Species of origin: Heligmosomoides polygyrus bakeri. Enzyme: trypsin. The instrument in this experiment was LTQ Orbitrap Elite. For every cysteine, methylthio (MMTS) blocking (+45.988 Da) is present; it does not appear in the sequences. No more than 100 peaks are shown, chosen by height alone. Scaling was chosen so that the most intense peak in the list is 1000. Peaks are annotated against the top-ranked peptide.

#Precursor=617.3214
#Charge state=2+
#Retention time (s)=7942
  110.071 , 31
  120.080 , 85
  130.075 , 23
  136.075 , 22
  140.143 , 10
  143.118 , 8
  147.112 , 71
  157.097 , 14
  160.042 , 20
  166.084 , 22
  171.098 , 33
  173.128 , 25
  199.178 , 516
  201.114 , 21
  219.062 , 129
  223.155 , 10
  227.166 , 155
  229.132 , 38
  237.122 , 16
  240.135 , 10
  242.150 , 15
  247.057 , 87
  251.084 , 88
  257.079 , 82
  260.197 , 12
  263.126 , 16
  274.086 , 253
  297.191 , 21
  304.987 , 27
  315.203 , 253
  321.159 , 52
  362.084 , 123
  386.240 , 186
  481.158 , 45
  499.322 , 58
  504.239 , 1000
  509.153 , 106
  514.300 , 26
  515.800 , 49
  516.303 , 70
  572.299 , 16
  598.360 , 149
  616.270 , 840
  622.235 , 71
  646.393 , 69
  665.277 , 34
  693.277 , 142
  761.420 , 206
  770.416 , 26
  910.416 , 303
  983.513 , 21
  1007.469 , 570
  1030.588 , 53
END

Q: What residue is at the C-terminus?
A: K, lysine.

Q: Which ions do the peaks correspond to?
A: 147.112 y1 +K, 315.203 y3 +PA, 386.240 y4 +A, 499.322 y5 +I, 646.393 y6 +F, 761.420 y7 +D, 910.416 y8 +C, 1007.469 y9 +P, 504.239 y9 2+, 297.191 y3-H2O, 199.178 a2, 219.062 internal PC-CO, 240.135 internal APA, 247.057 internal PC, 362.084 internal PCD, 509.153 internal PCDF, 622.235 internal PCDFI, 693.277 internal PCDFIA, 120.080 imm. F

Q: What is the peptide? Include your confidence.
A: LIPCDFIAPAK
Conf.: confident
Other possibilities: none

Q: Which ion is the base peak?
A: Peak at m/z 504.239, assigned y9 2+: the last 9 residues (PCDFIAPAK), charge 2+.